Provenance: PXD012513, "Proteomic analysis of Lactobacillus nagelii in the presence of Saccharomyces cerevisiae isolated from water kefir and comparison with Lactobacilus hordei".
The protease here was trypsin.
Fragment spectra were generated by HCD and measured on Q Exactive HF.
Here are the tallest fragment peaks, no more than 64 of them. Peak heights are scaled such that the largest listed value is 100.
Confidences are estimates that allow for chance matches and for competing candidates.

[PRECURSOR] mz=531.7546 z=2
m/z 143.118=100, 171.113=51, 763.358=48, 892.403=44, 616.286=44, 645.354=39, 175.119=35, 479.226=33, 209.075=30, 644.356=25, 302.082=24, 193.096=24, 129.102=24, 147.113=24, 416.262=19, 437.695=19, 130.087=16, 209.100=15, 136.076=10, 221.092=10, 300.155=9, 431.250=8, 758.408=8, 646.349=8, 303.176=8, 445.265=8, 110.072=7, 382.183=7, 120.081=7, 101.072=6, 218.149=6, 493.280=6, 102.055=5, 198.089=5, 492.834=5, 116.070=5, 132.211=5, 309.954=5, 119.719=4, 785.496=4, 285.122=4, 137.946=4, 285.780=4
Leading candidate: GLEFHC(cam)TAK, probability 0.99
Modifications: carbamidomethylation on C6; Molecular formula: C46H71N13O14S; Calculated monoisotopic mass: 1061.4964 Da; Mass error: -1.7 ppm; Cleavages seen: 6 of 8; Taxon: Liquorilactobacillus hordei; Neutral mass: 1061.495 Da; Order not shown by the fragments: G1-L2, C6-T7
Fragment matches: {"y1": 147.113, "y2": 218.149, "y4": 479.226, "y5": 616.286, "y6": 763.358, "y6 2+": 382.183, "y7": 892.403, "b2": 171.113, "b3": 300.155, "y1-H2O": 129.102, "y1-NH3": 130.087, "y7-H2O 2+": 437.695, "a2": 143.118, "imm(E)": 102.055, "imm(H)": 110.072, "imm(F)": 120.081}